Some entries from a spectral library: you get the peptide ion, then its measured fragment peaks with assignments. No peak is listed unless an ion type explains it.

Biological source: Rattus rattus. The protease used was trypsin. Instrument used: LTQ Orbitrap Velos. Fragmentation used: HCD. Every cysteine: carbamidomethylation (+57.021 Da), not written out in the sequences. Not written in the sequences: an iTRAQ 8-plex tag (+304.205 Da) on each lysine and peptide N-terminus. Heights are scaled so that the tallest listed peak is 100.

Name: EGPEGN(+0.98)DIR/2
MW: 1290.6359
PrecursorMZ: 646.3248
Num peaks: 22
112.087 2 R-NH3 immonium
127.087 2 internal GP-CO
155.082 2 internal GP
158.092 7 y1-NH3
175.119 36 y1
201.124 5 internal DI-CO
227.103 4 internal PE
229.118 2 internal DI
270.192 2 y2-H2O
271.177 9 y2-NH3
284.124 4 internal GPE
288.203 100 y2
386.203 2 y3-NH3
403.230 16 y3
406.257 3 a1
434.252 14 b1
491.275 6 b2
514.178 2 internal PEGN(+0.98)D
518.257 2 y4
575.279 4 y5
858.396 4 y8
1004.443 1 b7
Reliability: 99%

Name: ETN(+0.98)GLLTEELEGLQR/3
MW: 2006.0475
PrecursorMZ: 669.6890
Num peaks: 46
102.055 14 E immonium
175.119 29 y1
187.071 4 internal EG
197.129 15 internal LT-H2O
203.103 14 internal TE-CO
213.087 8 internal TE-H2O
215.139 12 internal LT
225.122 3 internal EL-H2O
231.098 22 internal TE
241.082 7 internal EE-H2O
243.134 7 internal EL
259.093 9 internal EE
286.152 12 y2-NH3
300.155 5 internal LEG
303.177 15 y2
342.130 4 internal TEE-H2O
360.141 11 internal TEE
416.262 8 y3
434.252 38 b1
456.256 6 y4-NH3
473.283 84 y4
517.289 7 b2-H2O
535.300 16 b2
584.315 8 y5-H2O
602.325 60 y5
632.315 4 b3-H2O
650.327 42 b3
679.351 7 a4
689.337 10 b4-H2O
707.348 75 b4
715.410 45 y6
792.438 27 a5
802.421 7 b5-H2O
820.433 100 b5
826.441 9 y7-H2O
844.453 41 y7
905.521 7 a6
933.517 33 b6
955.483 6 y8-H2O
973.494 26 y8
1016.554 12 b7-H2O
1034.565 5 b7
1056.531 4 y9-H2O
1074.544 25 y9
1163.604 4 b8
1292.652 3 b9
Reliability: 99%